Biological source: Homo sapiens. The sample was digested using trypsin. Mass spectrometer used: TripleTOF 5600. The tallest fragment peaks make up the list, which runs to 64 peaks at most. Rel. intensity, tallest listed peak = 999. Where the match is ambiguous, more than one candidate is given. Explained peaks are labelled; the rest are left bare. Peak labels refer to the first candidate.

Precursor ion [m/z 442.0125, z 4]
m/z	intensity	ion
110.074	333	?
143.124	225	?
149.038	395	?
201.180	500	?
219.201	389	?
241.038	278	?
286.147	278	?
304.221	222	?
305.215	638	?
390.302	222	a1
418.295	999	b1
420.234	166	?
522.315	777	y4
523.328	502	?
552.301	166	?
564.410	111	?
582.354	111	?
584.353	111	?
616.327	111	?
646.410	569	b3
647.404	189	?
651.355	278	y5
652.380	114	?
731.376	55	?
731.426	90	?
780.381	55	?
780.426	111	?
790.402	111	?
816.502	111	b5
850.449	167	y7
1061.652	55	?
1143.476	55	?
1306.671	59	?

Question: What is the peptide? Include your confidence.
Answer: (itraq8)-ILDAVVAQEPLHR (high, 99%)

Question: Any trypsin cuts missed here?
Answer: No site was missed.

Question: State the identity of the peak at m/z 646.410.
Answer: m/z: 646.410 | Ion: b3 | Description: the first 3 residues (ILD), charge 1+